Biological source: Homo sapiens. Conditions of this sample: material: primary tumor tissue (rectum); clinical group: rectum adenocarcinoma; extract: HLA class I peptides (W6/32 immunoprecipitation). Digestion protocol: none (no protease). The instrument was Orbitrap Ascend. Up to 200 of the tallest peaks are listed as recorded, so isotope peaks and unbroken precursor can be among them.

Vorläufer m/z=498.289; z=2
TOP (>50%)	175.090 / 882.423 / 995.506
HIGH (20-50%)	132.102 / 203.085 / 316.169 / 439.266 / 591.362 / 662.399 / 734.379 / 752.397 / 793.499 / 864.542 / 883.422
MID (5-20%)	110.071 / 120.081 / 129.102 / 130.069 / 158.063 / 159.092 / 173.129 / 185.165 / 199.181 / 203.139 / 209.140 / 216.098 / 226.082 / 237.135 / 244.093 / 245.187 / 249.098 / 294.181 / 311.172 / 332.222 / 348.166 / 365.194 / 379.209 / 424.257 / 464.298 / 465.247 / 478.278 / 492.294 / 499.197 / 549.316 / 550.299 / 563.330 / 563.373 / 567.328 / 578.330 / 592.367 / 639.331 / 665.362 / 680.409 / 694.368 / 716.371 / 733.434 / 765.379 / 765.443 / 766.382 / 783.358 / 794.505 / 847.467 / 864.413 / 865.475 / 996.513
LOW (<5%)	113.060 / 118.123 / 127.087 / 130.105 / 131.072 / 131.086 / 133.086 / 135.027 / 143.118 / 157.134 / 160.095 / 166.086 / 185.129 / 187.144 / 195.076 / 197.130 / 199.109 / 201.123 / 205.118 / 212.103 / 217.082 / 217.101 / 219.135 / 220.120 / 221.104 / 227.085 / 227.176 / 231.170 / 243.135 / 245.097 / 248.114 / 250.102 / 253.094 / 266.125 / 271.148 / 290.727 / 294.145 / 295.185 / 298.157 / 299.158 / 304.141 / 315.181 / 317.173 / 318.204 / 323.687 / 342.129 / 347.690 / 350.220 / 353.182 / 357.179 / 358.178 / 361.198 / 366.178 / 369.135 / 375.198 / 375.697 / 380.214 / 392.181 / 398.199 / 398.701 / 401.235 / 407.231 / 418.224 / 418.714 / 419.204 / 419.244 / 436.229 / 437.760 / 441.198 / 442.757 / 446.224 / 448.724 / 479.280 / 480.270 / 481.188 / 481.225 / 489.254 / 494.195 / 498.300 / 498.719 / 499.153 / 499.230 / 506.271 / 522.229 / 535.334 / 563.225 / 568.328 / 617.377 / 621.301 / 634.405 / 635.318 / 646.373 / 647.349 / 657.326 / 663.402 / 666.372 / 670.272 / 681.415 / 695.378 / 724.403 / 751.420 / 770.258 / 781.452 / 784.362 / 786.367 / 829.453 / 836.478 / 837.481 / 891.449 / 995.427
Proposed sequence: MALLQHVAL
Match confidence: 99%
Elemental formula: C45H78N12O11S; Monoisotopic mass: 994.5634 Da; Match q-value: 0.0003; Protein: Rho guanine nucleotide exchange factor 1 (ARHGEF1, Q92888); Location: 60-68; Species: Homo sapiens; Observed mass: 994.563 Da
Identified fragments:
| m/z | ion |
|---|---|
| 175.090 | a2 |
| 203.085 | b2 |
| 793.499 | y7 |
| 132.102 | y1 |
| 439.266 | y4 |
| 316.169 | b3 |
| 680.409 | y6 |
| 424.257 | y8-NH3^2 |
| 478.278 | int LQHV |
| 567.328 | y5 |
| 694.368 | b6 |
| 379.209 | int LQH |
| 110.071 | immonium H |
| 492.294 | int LLQH |
| 550.299 | y5-NH3 |
| 203.139 | y2 |
| 365.194 | int QHV |
| 794.505 | y7 iso1 |
| 347.690 | b6^2 |
| 681.415 | y6 iso1 |
| 666.372 | a6 |
| 479.280 | int LQHV iso1 |
| 298.157 | b3-H2O |
| 436.229 | int QHVA |
| 185.129 | y2-H2O |
| 299.158 | b3-H2O iso1 |
| 568.328 | y5 iso1 |
| 380.214 | int LQH iso1 |
| 317.173 | b3 iso1 |